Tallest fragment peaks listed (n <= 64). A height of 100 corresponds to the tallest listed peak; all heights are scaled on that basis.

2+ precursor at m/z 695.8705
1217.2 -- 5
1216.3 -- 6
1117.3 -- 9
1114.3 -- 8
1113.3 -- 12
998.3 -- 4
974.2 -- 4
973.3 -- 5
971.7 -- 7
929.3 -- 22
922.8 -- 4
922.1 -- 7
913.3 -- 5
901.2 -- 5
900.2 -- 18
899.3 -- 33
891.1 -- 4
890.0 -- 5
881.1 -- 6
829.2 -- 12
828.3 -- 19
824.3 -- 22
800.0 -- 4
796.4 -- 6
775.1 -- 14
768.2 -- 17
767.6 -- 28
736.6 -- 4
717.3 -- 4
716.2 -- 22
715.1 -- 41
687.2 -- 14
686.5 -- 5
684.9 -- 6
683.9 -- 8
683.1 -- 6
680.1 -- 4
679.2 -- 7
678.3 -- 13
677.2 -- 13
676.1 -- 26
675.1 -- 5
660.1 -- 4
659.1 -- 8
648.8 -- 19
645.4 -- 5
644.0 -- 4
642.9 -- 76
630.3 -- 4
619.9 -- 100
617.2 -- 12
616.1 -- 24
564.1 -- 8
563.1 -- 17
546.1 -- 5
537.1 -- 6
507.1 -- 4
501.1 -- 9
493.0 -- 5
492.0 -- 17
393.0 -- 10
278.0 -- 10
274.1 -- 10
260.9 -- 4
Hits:
1) NYDVAIVDNLVR [almost certain, 99%]
Chemical formula: C61H99N17O20
Precursor mass error: +0.9 ppm
Intensity explained: 46%
Bonds covered: 9 of 11
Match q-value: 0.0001
Order taken from the database: N1-Y2, N9-L10
Fragment assignments: 715.1 (y6); 899.3 (y8); 676.1 (b6); 616.1 (y5); 716.2 (y6 13C); 828.3 (y7); 900.2 (y8 13C); 563.1 (b5); 492.0 (b4); 775.1 (b7); 677.2 (b6 13C); 1113.3 (y10); 829.2 (y7 13C); 617.2 (y5 13C); 393.0 (b3); 278.0 (b2); 274.1 (y2); 501.1 (y4); 1117.3 (b10); 1114.3 (y10 13C); 564.1 (b5 13C); 659.1 (b6-NH3); 1216.3 (b11); 493.0 (b4 13C); 546.1 (b5-NH3); 1217.2 (b11 13C); 890.0 (b8); 260.9 (b2-NH3); 998.3 (y9)

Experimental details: The proteins had been digested by trypsin. Fragmentation technique: CID. MS2 resolution: low (0.5 m/z tolerance).